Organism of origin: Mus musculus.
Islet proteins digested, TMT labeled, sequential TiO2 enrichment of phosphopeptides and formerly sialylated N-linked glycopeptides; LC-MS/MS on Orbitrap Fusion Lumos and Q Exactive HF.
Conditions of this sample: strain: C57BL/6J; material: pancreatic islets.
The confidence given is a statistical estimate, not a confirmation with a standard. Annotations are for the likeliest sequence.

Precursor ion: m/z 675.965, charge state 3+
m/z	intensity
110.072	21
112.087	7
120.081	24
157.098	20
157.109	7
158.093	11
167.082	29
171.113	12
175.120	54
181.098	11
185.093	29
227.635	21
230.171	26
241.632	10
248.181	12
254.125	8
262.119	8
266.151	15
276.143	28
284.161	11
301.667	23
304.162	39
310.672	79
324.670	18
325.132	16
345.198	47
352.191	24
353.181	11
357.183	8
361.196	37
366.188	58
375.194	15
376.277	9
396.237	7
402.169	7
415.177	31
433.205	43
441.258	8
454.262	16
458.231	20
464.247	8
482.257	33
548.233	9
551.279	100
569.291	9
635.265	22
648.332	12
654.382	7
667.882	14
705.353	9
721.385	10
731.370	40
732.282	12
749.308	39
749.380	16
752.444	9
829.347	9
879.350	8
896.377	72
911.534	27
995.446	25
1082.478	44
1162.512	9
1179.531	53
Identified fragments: no ion series assigned
Best hit: unidentified
Measured neutral mass: 2024.873 Da